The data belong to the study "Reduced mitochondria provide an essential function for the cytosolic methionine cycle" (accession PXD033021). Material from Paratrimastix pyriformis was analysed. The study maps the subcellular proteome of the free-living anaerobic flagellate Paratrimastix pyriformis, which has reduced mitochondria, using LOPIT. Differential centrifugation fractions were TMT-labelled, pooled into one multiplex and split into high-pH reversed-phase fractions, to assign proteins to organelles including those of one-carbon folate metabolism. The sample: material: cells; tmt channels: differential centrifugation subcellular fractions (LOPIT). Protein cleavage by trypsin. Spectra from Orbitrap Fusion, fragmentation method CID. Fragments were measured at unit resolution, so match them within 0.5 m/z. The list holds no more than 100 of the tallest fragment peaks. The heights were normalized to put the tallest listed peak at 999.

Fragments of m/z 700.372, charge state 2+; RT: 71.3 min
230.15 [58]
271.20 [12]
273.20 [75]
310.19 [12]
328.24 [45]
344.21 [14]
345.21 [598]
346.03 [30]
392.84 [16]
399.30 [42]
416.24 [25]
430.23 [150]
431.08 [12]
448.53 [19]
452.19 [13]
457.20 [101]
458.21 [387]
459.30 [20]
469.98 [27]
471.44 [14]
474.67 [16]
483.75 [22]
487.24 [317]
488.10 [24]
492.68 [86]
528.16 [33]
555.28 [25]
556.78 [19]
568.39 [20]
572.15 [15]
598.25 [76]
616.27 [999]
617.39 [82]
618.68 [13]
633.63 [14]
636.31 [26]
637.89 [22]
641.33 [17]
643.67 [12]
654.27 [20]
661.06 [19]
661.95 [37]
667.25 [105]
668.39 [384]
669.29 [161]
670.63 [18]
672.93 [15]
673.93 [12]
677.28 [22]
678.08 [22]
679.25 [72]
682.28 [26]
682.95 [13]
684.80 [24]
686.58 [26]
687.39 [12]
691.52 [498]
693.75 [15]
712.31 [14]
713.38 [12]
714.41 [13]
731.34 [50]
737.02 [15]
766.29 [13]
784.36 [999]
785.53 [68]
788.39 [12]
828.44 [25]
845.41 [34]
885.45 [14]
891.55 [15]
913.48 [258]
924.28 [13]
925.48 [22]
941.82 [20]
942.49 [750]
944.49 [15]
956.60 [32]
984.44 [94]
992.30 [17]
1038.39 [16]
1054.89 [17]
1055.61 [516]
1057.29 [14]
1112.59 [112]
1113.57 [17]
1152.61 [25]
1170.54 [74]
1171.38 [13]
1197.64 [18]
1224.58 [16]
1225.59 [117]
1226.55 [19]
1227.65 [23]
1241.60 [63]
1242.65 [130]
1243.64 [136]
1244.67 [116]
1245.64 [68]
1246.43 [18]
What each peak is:
y4 416.24
y5 487.24
y6 616.27
y7 731.34
y8 845.41
y9 942.49
y10 1055.61
b2 458.21
b3 555.28
b5 784.36
b6 913.48
b7 984.44
b9 1112.59
b10 1225.59
y3-NH3 328.24
y4-NH3 399.30
y6-H2O 598.25
y8-NH3 828.44
y9-NH3 925.48
a2 430.23
y3 or b1 345.21
parent-H2O^2 691.52
b2 M+1 459.30
y5 M+1 488.10
y6 M+1 617.39
b5 M+1 785.53
b9 M+1 1113.57
b10 M+1 1226.55
Top hit: [+229.1629]-DLPNDEAAGLR, 0.99
Formula: C56[13C]4H99N16[15N]O21
Calculated monoisotopic mass: 1398.7306 Da
Bonds covered: 9 of 10
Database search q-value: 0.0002
Protein match: Ubiquitin-like domain-containing protein (PAPYR_2888, A0ABQ8UT11)
Order taken from the database: A8-G9